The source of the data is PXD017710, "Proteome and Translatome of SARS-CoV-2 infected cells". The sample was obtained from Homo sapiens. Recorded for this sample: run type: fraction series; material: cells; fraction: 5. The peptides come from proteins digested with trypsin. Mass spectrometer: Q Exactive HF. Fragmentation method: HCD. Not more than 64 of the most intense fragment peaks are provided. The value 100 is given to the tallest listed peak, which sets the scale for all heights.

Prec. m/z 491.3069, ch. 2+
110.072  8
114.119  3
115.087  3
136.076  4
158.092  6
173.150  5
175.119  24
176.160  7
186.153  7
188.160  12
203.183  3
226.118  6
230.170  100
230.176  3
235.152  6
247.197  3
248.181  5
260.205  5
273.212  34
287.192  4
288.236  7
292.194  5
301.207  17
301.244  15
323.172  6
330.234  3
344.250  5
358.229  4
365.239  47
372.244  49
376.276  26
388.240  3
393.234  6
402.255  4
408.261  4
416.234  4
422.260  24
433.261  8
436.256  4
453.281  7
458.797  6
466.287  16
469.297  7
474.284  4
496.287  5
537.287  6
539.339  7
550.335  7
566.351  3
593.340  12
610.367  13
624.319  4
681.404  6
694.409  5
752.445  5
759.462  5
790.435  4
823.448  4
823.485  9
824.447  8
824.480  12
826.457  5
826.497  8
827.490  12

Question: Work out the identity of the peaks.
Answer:
ion	m/z
tag ion	230.170
b2+	372.244
a1+	273.212
y1+	175.119
b1+	301.207
y5+	610.367
y5-NH3+	593.340
b3+	469.297
y1-NH3+	158.092
int. PPQ	323.172
y6+	681.404
b5+	694.409
y4-NH3+	496.287
a2+	344.250
int. PPQL	436.256
b4+	566.351

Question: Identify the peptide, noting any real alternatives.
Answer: (+229.16)-AAPPQLR
Estimated confidence: 0.99

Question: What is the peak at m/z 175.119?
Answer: m/z 175.119 is labelled y1+, which refers to the last residue (R), charge 1+.